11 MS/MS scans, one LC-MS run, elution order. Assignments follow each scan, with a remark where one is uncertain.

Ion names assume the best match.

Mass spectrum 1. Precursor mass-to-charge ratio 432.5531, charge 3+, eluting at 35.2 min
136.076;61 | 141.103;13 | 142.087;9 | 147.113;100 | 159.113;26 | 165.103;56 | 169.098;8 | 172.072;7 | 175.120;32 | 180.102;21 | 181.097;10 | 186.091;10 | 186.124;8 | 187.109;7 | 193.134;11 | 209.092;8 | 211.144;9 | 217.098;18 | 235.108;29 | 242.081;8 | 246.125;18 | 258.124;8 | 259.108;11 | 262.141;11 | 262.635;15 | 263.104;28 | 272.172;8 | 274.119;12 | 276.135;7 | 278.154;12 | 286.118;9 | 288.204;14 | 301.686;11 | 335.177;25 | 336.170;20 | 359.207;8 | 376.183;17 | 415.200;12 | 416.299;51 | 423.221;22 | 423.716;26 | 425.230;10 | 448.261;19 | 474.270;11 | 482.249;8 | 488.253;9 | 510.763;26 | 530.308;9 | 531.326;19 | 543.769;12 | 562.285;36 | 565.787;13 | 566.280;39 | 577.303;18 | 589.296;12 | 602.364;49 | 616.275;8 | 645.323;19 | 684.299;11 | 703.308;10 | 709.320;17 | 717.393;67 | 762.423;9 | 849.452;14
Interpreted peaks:
| m/z | ion |
|---|---|
| 147.11 | y1 +K |
| 278.15 | y2 +M |
| 335.18 | y3 +G |
| 448.26 | y4 +L |
| 577.30 | y5 +E |
| 762.42 | y6 +K(+57.02) |
| 849.45 | y7 +S |
| 425.23 | y7(2+) |
| 482.25 | y8(2+) +N |
| 510.76 | y9(2+) +G |
| 276.14 | b2 +FQ |
| 565.79 | y10-18(2+) |
| 566.28 | y10-17(2+) |
| 258.12 | b2-18 |
| 259.11 | b2-17 |
Top hit: FQGNSK(+57.02)ELGMK - leaning

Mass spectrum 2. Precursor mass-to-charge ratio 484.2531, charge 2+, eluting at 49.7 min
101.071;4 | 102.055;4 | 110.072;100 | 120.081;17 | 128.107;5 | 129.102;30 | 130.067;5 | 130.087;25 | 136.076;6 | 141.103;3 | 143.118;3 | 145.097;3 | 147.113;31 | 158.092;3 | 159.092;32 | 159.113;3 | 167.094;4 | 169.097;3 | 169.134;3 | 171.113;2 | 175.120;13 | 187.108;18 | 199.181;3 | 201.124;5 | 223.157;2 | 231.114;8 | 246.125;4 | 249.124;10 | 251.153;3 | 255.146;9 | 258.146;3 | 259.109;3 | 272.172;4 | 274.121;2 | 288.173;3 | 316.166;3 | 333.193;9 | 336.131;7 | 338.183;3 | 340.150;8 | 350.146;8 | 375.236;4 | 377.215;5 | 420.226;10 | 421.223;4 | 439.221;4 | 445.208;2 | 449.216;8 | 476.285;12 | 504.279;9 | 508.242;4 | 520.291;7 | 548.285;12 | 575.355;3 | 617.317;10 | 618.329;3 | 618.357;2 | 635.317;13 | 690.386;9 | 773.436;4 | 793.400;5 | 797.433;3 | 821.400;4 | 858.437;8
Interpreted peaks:
| m/z | ion |
|---|---|
| 147.11 | y1 +K |
| 333.19 | y2 +W |
| 420.23 | y3 +S |
| 336.13 | b3 +HTD(-18.01) |
| 449.22 | b4 +L |
| 548.29 | b5 +V |
| 635.32 | b6 +S |
| 821.40 | b7 +W |
| 129.10 | y1-18 |
| 130.09 | y1-17 |
| 316.17 | y2-17 |
| 421.22 | a4 |
| 520.29 | a5 |
| 793.40 | a7 |
| 159.11 | int. VS-28 |
| 169.10 | int. VS-18 |
| 187.11 | int. VS |
| 246.13 | int. SW-28 |
| 274.12 | int. SW |
| 110.07 | immonium H |
| 159.09 | immonium W |
Top hit: HTD(-18.01)LVSWK - tentative / HT(-18.01)DLVSWK - tentative
Positional isomers that this scan does not fully resolve.

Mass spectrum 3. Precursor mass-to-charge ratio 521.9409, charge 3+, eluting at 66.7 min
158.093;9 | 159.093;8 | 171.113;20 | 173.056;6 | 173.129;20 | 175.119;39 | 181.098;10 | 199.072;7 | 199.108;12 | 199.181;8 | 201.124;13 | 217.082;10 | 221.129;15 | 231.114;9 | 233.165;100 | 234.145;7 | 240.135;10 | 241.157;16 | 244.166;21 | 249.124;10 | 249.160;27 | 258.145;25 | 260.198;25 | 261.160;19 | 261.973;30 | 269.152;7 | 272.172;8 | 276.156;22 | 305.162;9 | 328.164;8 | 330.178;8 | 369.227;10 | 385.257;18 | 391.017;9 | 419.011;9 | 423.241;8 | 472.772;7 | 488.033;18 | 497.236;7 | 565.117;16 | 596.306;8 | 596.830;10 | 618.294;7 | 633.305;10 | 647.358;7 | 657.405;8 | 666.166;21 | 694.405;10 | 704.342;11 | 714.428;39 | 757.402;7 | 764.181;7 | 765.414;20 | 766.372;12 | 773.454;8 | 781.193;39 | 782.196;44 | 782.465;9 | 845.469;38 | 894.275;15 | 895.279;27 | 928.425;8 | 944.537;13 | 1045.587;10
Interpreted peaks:
| m/z | ion |
|---|---|
| 175.12 | y1 +R |
| 385.26 | y3 +PL |
| 657.41 | y6 +SGK |
| 714.43 | y7 +G |
| 845.47 | y8 +M |
| 423.24 | y8(2+) |
| 944.54 | y9 +V |
| 472.77 | y9(2+) |
| 1045.59 | y10 +T |
| 596.83 | y11(2+) +F |
| 647.36 | y12(2+) +T |
| 173.06 | b2 +GD |
| 158.09 | y1-17 |
| 330.18 | int. GSGK |
Top hit: GDPTFTVMGSGKPLR at M+1 - confident

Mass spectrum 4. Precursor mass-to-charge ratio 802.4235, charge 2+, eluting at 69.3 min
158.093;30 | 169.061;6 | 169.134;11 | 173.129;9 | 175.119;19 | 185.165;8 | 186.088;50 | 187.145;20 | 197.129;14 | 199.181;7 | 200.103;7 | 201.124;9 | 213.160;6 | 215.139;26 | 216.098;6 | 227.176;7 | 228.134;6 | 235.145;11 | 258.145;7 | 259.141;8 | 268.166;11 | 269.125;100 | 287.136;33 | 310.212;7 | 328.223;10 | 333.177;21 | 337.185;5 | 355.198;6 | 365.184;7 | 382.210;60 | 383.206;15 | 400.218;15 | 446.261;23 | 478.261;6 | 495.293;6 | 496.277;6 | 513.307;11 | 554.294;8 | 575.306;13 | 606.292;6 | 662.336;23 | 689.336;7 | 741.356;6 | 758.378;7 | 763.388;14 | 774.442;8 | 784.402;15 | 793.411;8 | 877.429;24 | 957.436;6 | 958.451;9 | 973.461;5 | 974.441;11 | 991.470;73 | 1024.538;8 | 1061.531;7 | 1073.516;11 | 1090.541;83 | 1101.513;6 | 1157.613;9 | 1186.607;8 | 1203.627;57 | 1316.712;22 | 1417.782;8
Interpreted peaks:
| m/z | ion |
|---|---|
| 333.18 | y3 +GEK |
| 446.26 | y4 +L |
| 575.31 | y5 +E |
| 662.34 | y6 +S |
| 763.39 | y7 +T |
| 877.43 | y8 +N |
| 991.47 | y9 +N |
| 1090.54 | y10 +V |
| 1203.63 | y11 +L |
| 1316.71 | y12 +L |
| 186.09 | b2 +NA |
| 287.14 | b3 +T |
| 400.22 | b4 +L |
| 513.31 | b5 +L |
| 258.15 | y2-18 |
| 973.46 | y9-18 |
| 974.44 | y9-17 |
| 1073.52 | y10-17 |
| 1186.61 | y11-17 |
| 169.06 | b2-17 |
| 269.13 | b3-18 |
| 382.21 | b4-18 |
| 495.29 | b5-18 |
| 496.28 | b5-17 |
| 158.09 | a2 |
| 259.14 | a3 |
| 793.41 | prec-17(2+) |
| 185.17 | int. LV-28 |
| 187.15 | int. TL-28 |
| 197.13 | int. TL-18 |
| 199.18 | int. LL-28 |
| 213.16 | int. LV |
| 215.14 | int. TL |
| 216.10 | int. NT |
| 227.18 | int. LL |
| 310.21 | int. TLL-18 |
| 328.22 | int. TLL |
Top hit: NATLLVNNTSELGEK at M+1 - confident

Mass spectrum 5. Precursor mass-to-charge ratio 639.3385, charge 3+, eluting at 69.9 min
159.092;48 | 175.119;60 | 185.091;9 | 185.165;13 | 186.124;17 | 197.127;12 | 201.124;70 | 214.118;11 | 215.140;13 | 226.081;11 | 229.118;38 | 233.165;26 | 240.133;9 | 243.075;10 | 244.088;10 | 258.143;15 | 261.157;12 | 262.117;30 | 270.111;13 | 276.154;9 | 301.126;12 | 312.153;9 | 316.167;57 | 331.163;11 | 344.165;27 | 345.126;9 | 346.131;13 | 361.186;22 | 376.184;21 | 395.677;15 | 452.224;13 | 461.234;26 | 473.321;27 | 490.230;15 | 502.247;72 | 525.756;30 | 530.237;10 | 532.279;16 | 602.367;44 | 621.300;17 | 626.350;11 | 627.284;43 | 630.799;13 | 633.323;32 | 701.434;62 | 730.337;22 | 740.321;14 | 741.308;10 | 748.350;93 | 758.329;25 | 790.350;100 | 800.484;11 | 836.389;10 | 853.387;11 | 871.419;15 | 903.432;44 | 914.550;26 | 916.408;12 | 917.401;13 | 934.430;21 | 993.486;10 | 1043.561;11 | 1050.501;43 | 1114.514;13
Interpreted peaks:
| m/z | ion |
|---|---|
| 175.12 | y1 +R |
| 473.32 | y4 +GLK |
| 602.37 | y5 +E |
| 701.43 | y6 +V |
| 800.48 | y7 +V |
| 914.55 | y8 +N |
| 758.33 | b7 |
| 871.42 | b8 +I |
| 1114.51 | b10 +EN |
| 740.32 | b7-18 |
| 741.31 | b7-17 |
| 730.34 | a7 |
Top hit: EGEKAENIENVVEGLKR at M+2 - confident

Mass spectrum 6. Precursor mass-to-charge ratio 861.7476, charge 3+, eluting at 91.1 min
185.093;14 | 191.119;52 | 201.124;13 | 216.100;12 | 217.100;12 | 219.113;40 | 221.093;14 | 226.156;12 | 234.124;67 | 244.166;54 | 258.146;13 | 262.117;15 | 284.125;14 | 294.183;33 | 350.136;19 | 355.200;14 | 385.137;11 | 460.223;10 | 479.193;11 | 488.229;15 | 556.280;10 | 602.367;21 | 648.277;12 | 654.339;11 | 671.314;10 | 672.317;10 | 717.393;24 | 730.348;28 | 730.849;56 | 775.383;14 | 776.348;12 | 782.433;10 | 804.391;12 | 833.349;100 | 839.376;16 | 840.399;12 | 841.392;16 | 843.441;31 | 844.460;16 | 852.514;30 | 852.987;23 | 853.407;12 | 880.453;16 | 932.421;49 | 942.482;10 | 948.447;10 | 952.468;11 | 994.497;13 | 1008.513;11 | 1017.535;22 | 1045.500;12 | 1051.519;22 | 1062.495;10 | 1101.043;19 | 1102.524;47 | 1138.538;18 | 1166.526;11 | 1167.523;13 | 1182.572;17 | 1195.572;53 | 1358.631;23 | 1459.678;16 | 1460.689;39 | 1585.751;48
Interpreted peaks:
| m/z | ion |
|---|---|
| 244.17 | y2 +PK |
| 488.23 | y4 +DE |
| 648.28 | y5 +C(+57.02) |
| 833.35 | y7 +GQ |
| 932.42 | y8 +V |
| 1045.50 | y9 +L |
| 1102.52 | y10 +G |
| 1585.75 | y15 |
| 942.48 | y18(2+) +GLK |
| 1101.04 | y21(2+) +GEM |
| 1182.57 | y22(2+) +Y |
| 219.11 | b2 +FA |
| 226.16 | y2-18 |
| 355.20 | y3-18 |
| 191.12 | a2 |
| 258.15 | int. SLG |
| 284.13 | int. PGE |
| 350.14 | int. YGE |
Top hit: FAYGEMGLKPGESLGLVGQC(+57.02)DEPK at M+1 - fairly confident

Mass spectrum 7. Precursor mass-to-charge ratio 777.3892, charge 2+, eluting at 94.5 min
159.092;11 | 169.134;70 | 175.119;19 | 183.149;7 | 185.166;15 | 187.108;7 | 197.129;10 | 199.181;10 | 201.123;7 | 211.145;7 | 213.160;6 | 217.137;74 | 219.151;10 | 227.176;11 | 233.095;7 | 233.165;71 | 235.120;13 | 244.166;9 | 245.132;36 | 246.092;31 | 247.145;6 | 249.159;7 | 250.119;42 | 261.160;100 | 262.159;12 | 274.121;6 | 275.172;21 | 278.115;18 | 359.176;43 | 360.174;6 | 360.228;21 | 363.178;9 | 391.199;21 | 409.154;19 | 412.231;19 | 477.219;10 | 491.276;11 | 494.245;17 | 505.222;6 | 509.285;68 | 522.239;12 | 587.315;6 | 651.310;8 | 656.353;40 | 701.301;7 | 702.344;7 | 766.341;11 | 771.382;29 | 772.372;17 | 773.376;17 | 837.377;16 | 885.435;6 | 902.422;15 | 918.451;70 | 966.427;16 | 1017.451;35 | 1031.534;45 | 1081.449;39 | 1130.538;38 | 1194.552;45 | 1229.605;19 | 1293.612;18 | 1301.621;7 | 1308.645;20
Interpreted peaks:
| m/z | ion |
|---|---|
| 275.17 | y3 +GAK |
| 412.23 | y4 +H |
| 509.29 | y5 +P |
| 656.35 | y6 +F |
| 771.38 | y7 +D |
| 918.45 | y8 +F |
| 1031.53 | y9 +L |
| 1308.65 | y11 +NY |
| 245.13 | b2 +IM |
| 359.18 | b3 +N |
| 522.24 | b4 +Y |
| 201.12 | y2-17 |
| 217.14 | a2 |
| 494.25 | a4 |
| 363.18 | int. PHGA |
| 391.20 | int. NYL |
| 409.15 | int. MNY |
Top hit: IMNYLFDFPHGAK at M+1 - confident

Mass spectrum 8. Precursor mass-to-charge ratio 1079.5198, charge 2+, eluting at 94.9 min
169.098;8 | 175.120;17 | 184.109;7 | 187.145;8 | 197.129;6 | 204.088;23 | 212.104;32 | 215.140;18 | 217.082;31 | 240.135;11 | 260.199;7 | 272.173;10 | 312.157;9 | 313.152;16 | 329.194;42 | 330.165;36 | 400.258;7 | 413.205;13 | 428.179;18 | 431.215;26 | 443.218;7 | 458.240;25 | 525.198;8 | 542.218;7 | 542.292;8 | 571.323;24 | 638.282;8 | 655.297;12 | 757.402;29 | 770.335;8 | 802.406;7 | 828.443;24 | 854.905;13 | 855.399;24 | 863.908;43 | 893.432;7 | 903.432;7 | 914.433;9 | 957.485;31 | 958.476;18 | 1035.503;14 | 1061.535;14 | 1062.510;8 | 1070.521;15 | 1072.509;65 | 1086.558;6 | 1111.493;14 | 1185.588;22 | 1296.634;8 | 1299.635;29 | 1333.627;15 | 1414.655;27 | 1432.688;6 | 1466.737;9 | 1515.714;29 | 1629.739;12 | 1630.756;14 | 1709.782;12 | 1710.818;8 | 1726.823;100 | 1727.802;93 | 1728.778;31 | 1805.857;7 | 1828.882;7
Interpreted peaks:
| m/z | ion |
|---|---|
| 175.12 | y1 +R |
| 272.17 | y2 +P |
| 329.19 | y3 +G |
| 458.24 | y4 +E |
| 571.32 | y5 +I |
| 757.40 | y6 +W |
| 828.44 | y7 +A |
| 957.49 | y8 +E |
| 1072.51 | y9 +D |
| 1185.59 | y10 +I |
| 1299.64 | y11 +N |
| 1414.66 | y12 +D |
| 1515.71 | y13 +T |
| 1629.74 | y14 +N |
| 1726.82 | y15 +P |
| 863.91 | y15(2+) |
| 914.43 | y16(2+) +T |
| 217.08 | b2 +TD |
| 330.17 | b3 +L |
| 431.22 | b4 +T |
| 1709.78 | y15-17 |
| 854.91 | y15-18(2+) |
| 855.40 | y15-17(2+) |
| 312.16 | b3-18 |
| 413.21 | b4-18 |
| 184.11 | int. PN-28 |
| 187.15 | int. LT-28 |
| 197.13 | int. LT-18 |
| 212.10 | int. PN |
| 215.14 | int. LT |
| 313.15 | int. TPN |
| 428.18 | int. PNTD |
| 542.22 | int. PNTDN |
| 1630.76 | y14+i |
Top hit: TDLTPNTDNIDEAWIEGPR at M+1 - fairly confident

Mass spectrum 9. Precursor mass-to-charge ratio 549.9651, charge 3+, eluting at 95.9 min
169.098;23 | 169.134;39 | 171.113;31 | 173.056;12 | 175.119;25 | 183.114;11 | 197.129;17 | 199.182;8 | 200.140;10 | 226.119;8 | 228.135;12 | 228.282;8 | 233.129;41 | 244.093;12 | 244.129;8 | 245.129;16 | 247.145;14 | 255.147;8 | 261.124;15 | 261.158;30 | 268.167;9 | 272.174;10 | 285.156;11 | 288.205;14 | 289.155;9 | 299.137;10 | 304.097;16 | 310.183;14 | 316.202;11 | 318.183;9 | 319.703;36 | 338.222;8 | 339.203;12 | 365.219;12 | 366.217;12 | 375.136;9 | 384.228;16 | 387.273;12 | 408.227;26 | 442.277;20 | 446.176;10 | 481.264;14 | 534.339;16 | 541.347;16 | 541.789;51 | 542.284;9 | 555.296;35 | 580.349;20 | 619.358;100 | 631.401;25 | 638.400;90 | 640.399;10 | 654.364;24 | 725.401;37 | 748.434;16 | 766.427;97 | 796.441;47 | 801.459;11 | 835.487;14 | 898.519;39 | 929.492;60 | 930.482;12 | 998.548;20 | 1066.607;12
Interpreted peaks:
| m/z | ion |
|---|---|
| 175.12 | y1 +R |
| 387.27 | y3 +IV |
| 534.34 | y4 +F |
| 631.40 | y5 +P |
| 316.20 | y5(2+) |
| 835.49 | y7 +GF |
| 998.55 | y8 +Y |
| 228.14 | b2 +IN |
| 200.14 | a2 |
Top hit: INEYKYGFPFIVR at M+2 - fairly confident

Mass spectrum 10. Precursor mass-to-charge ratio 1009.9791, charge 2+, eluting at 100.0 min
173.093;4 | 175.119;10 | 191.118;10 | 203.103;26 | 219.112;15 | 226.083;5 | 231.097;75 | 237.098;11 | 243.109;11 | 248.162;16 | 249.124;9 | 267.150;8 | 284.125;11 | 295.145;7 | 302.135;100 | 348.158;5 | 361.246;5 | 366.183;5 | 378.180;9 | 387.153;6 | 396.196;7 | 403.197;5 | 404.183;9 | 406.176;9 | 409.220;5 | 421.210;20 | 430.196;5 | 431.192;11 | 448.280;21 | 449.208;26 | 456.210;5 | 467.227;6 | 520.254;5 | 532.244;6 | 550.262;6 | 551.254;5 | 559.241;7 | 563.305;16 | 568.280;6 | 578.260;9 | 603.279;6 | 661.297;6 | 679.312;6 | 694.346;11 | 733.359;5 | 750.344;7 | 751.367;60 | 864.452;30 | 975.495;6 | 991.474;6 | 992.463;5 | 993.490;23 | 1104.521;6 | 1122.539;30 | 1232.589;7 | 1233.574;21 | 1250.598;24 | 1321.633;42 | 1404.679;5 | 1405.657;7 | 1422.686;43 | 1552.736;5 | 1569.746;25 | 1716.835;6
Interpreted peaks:
| m/z | ion |
|---|---|
| 248.16 | y2 +TK |
| 361.25 | y3 +L |
| 448.28 | y4 +S |
| 563.31 | y5 +D |
| 694.35 | y6 +M |
| 751.37 | y7 +G |
| 864.45 | y8 +I |
| 993.49 | y9 +E |
| 1122.54 | y10 +E |
| 1250.60 | y11 +Q |
| 1321.63 | y12 +A |
| 1422.69 | y13 +T |
| 1569.75 | y14 +F |
| 1716.84 | y15 +F |
| 231.10 | b2 +TE |
| 302.14 | b3 +A |
| 449.21 | b4 +F |
| 733.36 | y7-18 |
| 1104.52 | y10-18 |
| 1232.59 | y11-18 |
| 1233.57 | y11-17 |
| 1404.68 | y13-18 |
| 1405.66 | y13-17 |
| 1552.74 | y14-17 |
| 284.13 | b3-18 |
| 431.19 | b4-18 |
| 578.26 | b5-18 |
| 679.31 | b6-18 |
| 750.34 | b7-18 |
| 203.10 | a2 |
| 421.21 | a4 |
| 173.09 | int. TA |
| 191.12 | int. AF-28 |
| 219.11 | int. AF |
| 249.12 | int. FT |
| 267.15 | int. FF-28 |
| 295.15 | int. FF |
| 348.16 | int. EAF |
| 366.18 | int. AFF |
| 378.18 | int. FFT-18 |
| 387.15 | int. QEE |
| 396.20 | int. FFT |
| 430.20 | int. TAQE |
| 467.23 | int. AFFT |
Top hit: TEAFFTAQEEIGMDSLTK at M+1 - confident

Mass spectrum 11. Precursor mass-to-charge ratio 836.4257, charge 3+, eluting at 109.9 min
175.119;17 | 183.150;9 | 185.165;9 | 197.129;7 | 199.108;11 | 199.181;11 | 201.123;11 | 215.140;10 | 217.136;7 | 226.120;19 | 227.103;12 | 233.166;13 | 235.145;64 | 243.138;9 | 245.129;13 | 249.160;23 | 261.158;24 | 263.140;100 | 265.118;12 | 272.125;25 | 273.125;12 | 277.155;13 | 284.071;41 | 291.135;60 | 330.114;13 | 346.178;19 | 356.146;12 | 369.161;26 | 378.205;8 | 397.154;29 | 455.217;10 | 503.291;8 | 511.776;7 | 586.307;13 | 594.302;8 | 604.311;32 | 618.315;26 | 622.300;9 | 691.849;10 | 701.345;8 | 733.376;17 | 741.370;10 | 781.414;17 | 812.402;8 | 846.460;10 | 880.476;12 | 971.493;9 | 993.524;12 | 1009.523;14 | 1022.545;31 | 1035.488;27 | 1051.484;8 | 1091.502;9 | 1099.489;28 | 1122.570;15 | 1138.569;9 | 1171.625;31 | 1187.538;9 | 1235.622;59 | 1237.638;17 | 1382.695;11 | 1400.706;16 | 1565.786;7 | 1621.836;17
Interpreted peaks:
| m/z | ion |
|---|---|
| 261.16 | y2 +NK |
| 503.29 | y4 +LE |
| 733.38 | y6 +TE |
| 846.46 | y7 +L |
| 993.52 | y8 +F |
| 263.14 | b2 +VY |
| 1122.57 | b19(2+) |
| 243.14 | y4-18(2+) |
| 245.13 | b2-18 |
| 235.15 | a2 |
Top hit: VYIENQHPFSPAQFLTELENK at M+3 - tentative / VYIENQHPFSPAQ(+0.98)FLTELENK at M+2 - doubtful
The 1 Da shift has two readings: isotope or deamidation.

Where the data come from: This one is from Bombyx mori. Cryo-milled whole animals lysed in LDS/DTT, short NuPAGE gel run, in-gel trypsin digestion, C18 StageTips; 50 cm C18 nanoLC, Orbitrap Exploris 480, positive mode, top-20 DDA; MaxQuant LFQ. Experimental condition: material: whole animal; time: pupa, day 3 post-pupation; stage: pupa. Cleavage enzyme: trypsin. Acquisition: HCD on Orbitrap Exploris 480.